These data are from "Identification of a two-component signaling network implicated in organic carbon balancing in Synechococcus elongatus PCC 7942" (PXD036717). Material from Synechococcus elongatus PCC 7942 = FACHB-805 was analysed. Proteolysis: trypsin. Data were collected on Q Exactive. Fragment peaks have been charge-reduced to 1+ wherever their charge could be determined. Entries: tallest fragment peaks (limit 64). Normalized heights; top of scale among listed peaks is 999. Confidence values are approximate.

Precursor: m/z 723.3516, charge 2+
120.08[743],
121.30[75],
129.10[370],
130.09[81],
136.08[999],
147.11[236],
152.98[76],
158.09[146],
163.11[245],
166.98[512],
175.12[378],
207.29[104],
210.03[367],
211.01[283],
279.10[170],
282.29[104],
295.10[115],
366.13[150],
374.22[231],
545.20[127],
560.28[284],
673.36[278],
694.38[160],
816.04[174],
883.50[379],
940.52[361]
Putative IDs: {"EGGDFGPILADAQR": 0.90}
Precursor neutral mass: 1444.689 Da
Stretches of unproven order: E1-F5, P7-I8, A10-D11, A12-Q13
Ion assignments:
ion	m/z
imm F	120.08
y1-NH3	158.09
y1	175.12
y3	374.22
b6-H2O	545.20
y5	560.28
y6	673.36
y8	883.50
y9	940.52